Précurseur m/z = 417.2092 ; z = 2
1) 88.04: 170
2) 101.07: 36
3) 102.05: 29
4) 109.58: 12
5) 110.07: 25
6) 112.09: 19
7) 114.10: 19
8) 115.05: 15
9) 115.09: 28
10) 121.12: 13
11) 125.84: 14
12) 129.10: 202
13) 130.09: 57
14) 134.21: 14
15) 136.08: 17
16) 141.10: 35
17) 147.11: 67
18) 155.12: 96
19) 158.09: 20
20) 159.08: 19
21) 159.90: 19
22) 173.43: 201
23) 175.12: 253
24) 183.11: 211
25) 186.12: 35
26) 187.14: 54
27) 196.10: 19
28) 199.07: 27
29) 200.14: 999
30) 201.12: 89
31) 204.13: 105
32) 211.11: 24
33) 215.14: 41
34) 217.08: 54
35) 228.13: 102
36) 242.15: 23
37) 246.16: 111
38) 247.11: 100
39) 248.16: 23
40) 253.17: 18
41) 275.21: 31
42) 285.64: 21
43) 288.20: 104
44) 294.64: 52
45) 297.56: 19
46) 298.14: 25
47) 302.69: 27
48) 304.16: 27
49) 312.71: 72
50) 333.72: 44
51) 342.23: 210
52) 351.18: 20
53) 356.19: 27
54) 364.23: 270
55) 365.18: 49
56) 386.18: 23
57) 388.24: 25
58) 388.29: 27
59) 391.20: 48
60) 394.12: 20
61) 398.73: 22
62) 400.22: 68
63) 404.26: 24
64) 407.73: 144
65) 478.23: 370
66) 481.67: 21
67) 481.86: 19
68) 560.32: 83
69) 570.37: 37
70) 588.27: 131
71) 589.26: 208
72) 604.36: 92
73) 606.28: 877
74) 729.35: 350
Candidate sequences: {"NIQSSER": 0.99}
PTMs: none
Elemental formula: C32H56N12O14
Error: -0.1 ppm
Matched intensity: 48%
Backbone bonds with an ion: 5 of 6
Measured neutral mass: 832.404 Da
Stretches of unproven order: N1-I2
Marked peaks: 101.07 is Imm-Q | 102.05 is Imm-E | 112.09 is Imm-R-NH3 | 158.09 is y1-NH3 | 175.12 is y1 | 199.07 is int(SE-H2O) | 200.14 is a2 | 211.11 is b2-NH3 | 217.08 is int(SE) | 228.13 is b2 | 242.15 is int(IQ) | 294.64 is y5-H2O^2+ | 304.16 is y2 | 351.18 is y6-H2O^2+ | 356.19 is b3 | 391.20 is y3 | 478.23 is y4 | 588.27 is y5-H2O | 589.26 is y5-NH3 | 606.28 is y5

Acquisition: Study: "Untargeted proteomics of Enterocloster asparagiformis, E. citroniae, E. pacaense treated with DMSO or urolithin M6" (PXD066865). The sample: material: cell lysate; treatment: vehicle (DMSO); time: 4 h. Proteolytic enzyme: trypsin. The mass spectrometer was Orbitrap Fusion.